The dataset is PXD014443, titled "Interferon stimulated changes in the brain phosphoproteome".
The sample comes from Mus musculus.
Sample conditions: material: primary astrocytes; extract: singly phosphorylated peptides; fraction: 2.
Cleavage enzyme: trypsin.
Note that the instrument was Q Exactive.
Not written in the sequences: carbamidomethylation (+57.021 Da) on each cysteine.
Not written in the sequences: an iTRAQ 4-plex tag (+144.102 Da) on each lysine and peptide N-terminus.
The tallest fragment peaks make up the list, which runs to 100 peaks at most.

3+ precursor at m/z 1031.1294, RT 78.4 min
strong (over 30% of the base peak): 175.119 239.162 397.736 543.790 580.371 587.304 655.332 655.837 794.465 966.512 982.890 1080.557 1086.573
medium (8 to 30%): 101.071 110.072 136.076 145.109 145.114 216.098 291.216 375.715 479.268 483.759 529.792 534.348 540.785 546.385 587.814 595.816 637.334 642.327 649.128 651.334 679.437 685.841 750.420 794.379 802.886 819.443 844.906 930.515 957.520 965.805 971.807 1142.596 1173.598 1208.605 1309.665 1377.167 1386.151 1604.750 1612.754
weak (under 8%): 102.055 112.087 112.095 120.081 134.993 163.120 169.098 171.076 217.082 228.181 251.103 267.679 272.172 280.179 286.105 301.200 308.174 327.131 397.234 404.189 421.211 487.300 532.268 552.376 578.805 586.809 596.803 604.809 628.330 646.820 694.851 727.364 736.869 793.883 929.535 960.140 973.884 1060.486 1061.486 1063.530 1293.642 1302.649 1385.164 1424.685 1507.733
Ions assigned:
175.119,y1
534.348,y3
267.679,y3(2+)
750.420,y5
375.715,y5(2+)
308.174,b1
580.371,b2
679.437,b3
794.465,b4
397.736,b4(2+)
957.520,b5
479.268,b5(2+)
1086.573,b6
543.790,b6(2+)
1173.598,b7
587.304,b7(2+)
651.334,b8(2+)
694.851,b9(2+)
819.443,y6-H3PO4
966.512,y7-H3PO4
483.759,y7-H3PO4(2+)
1080.557,y8-H3PO4
540.785,y8-H3PO4(2+)
1208.605,y9-H3PO4
604.809,y9-H3PO4(2+)
1309.665,y10-H3PO4
655.332,y10-H3PO4(2+)
1424.685,y11-H3PO4
642.327,b8-H2O(2+)
685.841,b9-H2O(2+)
793.883,b11-H3PO4(2+)
280.179,a1
552.376,a2
929.535,a5
216.098,internal SQ
217.082,internal ES
487.300,internal KVD
101.071,immonium Q
102.055,immonium E
112.087,immonium R-NH3
120.081,immonium F
136.076,immonium Y
145.109,cleaved tag
655.837,y10-H3PO4(2+) isotope
Possible peptides:
  YKVDYESQST(ph)DTQNFS(ph)SESKR [0.60]
  YKVDYESQS(ph)TDTQNFS(ph)SESKR [0.35]
The fragments leave the site open.
Source protein: Insulin-like growth factor-binding protein 3 (Igfbp3, P47878); Taxon: Mus musculus; Measured neutral mass: 3090.366 Da